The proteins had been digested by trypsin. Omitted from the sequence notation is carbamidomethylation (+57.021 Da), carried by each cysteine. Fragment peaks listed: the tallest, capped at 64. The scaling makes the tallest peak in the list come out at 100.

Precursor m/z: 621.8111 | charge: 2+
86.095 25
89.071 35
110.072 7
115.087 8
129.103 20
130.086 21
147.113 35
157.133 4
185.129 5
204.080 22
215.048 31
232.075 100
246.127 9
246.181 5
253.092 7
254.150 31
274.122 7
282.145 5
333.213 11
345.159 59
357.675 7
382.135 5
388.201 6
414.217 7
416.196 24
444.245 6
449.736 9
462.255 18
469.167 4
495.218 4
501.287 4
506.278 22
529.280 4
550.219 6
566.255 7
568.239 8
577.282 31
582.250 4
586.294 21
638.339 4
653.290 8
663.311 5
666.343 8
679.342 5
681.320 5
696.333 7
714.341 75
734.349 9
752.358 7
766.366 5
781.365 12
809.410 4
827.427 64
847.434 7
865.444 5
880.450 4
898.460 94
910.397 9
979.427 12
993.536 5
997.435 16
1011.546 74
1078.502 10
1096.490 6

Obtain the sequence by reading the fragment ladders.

The precursor's neutral mass is 1241.608 Da, given m/z 621.8111 and charge 2+.

y series, read from the C-terminus, beginning at water plus a proton (19.018):
y1 147.113: +128.095 = K
y2 246.181: +99.068 = V
y3 333.213: +87.032 = S
y4 462.255: +129.042 = E
y5 577.282: +115.027 = D
y6 714.341: +137.059 = H
y7 827.427: +113.086 = L/I
y8 898.460: +71.033 = A
y9 1011.546: +113.086 = L/I
The last y ion falls 231.07 short of MH+, which corresponds to possibly A + C(+57.02)

We read the b series from the N-terminus, starting from a proton (1.007):
b2 232.075: +231.068 = possibly A + C(+57.02)
b3 345.159: +113.084 = L/I
b4 416.196: +71.037 = A
b5 529.280: +113.084 = L/I
b6 666.343: +137.063 = H
b7 781.365: +115.022 = D
b9 997.435: +216.070 = possibly D + T, or E + S
Last b -> MH+ - H2O (whole peptide): 227.17 = possibly K + V

Reading, N- to C-terminus: [231.068 Da]LALHDESVK (unresolved stretches are given as masses). Leu and Ile weigh the same, so both are written L.

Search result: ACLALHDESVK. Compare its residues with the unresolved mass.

AC(cam) accounts for the 231.068 gap (calc. 231.068).
The peptide's calculated mass is 1241.607 Da.

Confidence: very strong
Identified fragments:
86.095  imm L/I
110.072  imm H
129.103  y1-H2O
130.086  y1-NH3
147.113  y1
157.133  LA-CO internal
185.129  LA internal
204.080  a2
232.075  b2
246.127  CL-CO internal
246.181  y2
253.092  HD internal
274.122  CL internal
333.213  y3
345.159  b3
357.675  y6++
382.135  HDE internal
388.201  a4
414.217  y7++
416.196  b4
444.245  y4-H2O
449.736  y8++
462.255  y4
469.167  HDES internal
495.218  LHDE internal
501.287  a5
506.278  y9++
529.280  b5
577.282  y5
586.294  y10++
638.339  a6
666.343  b6
696.333  y6-H2O
714.341  y6
781.365  b7
809.410  y7-H2O
827.427  y7
880.450  y8-H2O
898.460  y8
979.427  b9-H2O
993.536  y9-H2O
997.435  b9
1011.546  y9
1078.502  b10-H2O